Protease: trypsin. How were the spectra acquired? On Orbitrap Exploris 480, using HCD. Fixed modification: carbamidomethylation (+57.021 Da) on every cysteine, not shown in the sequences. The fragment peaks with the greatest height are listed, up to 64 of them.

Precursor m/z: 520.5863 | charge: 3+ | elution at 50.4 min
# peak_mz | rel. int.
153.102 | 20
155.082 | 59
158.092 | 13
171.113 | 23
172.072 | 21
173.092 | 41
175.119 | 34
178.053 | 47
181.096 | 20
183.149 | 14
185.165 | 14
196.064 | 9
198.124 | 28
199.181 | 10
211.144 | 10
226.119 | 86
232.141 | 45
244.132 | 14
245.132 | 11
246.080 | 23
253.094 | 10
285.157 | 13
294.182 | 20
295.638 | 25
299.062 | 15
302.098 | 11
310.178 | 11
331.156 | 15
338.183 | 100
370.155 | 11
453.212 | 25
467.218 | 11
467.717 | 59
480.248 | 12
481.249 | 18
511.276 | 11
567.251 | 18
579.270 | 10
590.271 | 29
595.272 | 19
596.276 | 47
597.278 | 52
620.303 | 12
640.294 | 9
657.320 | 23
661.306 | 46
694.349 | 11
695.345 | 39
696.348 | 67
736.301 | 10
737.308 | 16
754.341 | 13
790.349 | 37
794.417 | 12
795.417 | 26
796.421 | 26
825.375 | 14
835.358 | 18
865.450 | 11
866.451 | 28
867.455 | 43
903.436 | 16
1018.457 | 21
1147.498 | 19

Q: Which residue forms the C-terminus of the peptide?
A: The residue is arginine (R).

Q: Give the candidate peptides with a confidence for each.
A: KNGLEDLEAHDYR
Posterior probability: 99%
Competing matches: none in contention

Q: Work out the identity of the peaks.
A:
m/z 158.092: y1-NH3
m/z 175.119: y1
m/z 198.124: b4-H2O 2+
m/z 226.119: b2-NH3
m/z 285.157: int. NGL
m/z 295.638: y4 2+
m/z 331.156: y5 2+
m/z 338.183: y2
m/z 453.212: y3
m/z 590.271: y4
m/z 640.294: b6-NH3
m/z 657.320: b6
m/z 661.306: y5
m/z 790.349: y6
m/z 903.436: y7
m/z 1018.457: y8
m/z 1147.498: y9

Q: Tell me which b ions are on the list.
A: b6.

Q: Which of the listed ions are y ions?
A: y1, y2, y3, y4, y5, y6, y7, y8 and y9.